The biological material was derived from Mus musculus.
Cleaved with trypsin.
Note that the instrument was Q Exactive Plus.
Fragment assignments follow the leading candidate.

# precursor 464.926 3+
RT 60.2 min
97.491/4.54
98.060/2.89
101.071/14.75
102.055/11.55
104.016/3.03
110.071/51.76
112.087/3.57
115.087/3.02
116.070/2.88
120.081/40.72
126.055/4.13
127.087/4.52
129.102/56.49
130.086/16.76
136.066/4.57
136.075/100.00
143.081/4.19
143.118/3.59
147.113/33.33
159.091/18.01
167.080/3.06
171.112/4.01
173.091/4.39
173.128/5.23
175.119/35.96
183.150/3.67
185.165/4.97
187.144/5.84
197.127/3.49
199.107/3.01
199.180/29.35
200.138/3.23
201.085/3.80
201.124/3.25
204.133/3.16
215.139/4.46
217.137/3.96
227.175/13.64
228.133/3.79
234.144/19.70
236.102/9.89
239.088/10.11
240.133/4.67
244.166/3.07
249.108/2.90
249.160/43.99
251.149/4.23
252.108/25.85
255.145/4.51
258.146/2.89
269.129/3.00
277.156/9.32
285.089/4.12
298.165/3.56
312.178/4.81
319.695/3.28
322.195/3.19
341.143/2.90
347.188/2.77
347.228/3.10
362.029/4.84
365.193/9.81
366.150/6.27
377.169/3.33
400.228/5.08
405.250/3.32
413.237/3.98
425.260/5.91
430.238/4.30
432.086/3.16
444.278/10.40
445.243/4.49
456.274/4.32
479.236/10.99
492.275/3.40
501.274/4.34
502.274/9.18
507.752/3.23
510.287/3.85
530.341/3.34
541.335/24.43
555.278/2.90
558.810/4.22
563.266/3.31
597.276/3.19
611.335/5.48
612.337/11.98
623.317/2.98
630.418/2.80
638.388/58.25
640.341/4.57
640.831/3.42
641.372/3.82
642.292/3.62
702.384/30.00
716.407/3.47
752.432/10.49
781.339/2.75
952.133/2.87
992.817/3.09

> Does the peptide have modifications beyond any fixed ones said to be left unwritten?
No reportable modification.

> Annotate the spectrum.
147.113 = y1; 234.144 = y2; 347.228 = y3; 444.278 = y4; 541.335 = y5; 638.388 = y6; 319.695 = y6^2; 752.432 = y7; 445.243 = y8^2; 502.274 = y9^2; 558.810 = y10^2; 640.341 = y11^2; 277.156 = b2; 129.102 = y1-H2O; 130.086 = y1-NH3; 249.160 = a2; 173.128 = int(LS-CO); 200.138 = int(IN-CO); 201.124 = int(LS); 228.133 = int(IN); 252.108 = int(NH); 365.193 = int(INH); 366.150 = int(NHN); 405.250 = int(PPPL); 479.236 = int(INHN); 110.071 = Imm-H; 136.075 = Imm-Y

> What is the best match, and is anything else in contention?
1) LYINHNPPPLSK (confident)

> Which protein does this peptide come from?
THO complex subunit 2 (Thoc2, B1AZI6), residues 1438 to 1449.

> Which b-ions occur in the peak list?
b2.